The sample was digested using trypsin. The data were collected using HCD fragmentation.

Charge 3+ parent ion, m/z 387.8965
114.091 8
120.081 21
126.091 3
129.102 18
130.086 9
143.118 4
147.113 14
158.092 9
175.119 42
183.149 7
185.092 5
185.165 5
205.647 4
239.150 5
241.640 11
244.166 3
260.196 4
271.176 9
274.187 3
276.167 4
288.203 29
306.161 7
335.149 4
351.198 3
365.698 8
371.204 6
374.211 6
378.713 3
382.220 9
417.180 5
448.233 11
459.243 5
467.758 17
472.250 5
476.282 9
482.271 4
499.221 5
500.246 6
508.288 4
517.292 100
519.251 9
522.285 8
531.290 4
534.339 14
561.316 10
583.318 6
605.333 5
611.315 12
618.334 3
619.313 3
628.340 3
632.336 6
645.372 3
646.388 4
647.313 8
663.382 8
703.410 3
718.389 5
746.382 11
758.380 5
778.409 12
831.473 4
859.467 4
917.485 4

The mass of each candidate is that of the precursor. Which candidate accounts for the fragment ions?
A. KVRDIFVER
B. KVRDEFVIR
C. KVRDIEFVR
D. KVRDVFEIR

Choose B, KVRDEFVIR.

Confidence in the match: 0.99
Fragment ions: Imm-F 120.081 | y(1)-NH3 158.092 | y(1) 175.119 | b(4)-NH3++ 241.640 | y(2)-NH3 271.176 | y(2) 288.203 | b(5)-NH3++ 306.161 | internal VRD 371.204 | precursor-NH3+++ 382.220 | y(7)-NH3++ 459.243 | y(7)++ 467.758 | b(4)-NH3 482.271 | internal VRDE 500.246 | y(8)-H2O++ 508.288 | y(8)++ 517.292 | y(4) 534.339 | b(5)-NH3 611.315 | b(5) 628.340 | y(5)-H2O 645.372 | y(5) 663.382 | b(6)-NH3 758.380 | y(6) 778.409 | y(7)-NH3 917.485